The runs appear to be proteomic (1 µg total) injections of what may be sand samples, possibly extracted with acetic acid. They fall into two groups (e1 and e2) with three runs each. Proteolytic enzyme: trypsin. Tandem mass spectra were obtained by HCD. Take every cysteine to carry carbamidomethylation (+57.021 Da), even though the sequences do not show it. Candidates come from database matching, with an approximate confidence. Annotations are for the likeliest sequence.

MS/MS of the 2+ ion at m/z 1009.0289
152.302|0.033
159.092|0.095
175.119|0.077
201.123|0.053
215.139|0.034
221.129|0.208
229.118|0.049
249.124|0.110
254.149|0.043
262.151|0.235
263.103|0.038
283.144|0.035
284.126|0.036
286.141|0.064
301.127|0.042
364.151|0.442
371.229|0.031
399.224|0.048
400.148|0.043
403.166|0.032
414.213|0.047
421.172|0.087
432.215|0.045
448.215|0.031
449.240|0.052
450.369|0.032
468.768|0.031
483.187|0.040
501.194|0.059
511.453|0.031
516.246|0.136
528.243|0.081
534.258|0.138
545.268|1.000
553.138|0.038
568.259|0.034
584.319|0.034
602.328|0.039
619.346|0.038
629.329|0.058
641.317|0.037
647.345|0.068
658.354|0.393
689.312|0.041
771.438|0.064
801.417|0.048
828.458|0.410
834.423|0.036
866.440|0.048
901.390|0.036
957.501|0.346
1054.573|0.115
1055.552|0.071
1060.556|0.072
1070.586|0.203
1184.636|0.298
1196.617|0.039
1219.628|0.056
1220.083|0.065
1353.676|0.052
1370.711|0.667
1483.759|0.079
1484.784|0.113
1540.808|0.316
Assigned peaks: y(1) +R 175.119; y(2) +S 262.151; y(4) +GE 448.215; y(5) +P 545.268; y(6) +L 658.354; y(7) +I 771.438; y(8) +G 828.458; y(9) +E 957.501; y(10) +L 1070.586; y(11) +N 1184.636; y(12) +W 1370.711; y(14) +GI 1540.808; b(2) +TF 249.124; b(3) +D 364.151; b(5) +IG 534.258; b(6) +I 647.345; b(9) +WNL 1060.556; y(5)-NH3 528.243; y(12)-NH3 1353.676; b(5)-H2O 516.246; b(6)-H2O 629.329; a(2) 221.129; a(6) 619.346; internal DI-CO 201.123; internal DI 229.118; internal FD 263.103; internal PGE 284.126; internal DIG 286.141; internal WN 301.127; internal DIGI 399.224; internal IWN 414.213; immonium W 159.092
Best match: TFDIGIWNLEGILPGESR (confidence 99%)
Mods: none | Formula: C92H141N23O28 | Theoretical neutral mass: 2016.0316 Da | Precursor mass error: +5.8 ppm | Matched intensity: 79% | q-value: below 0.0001 | Precursor neutral mass: 2016.043 Da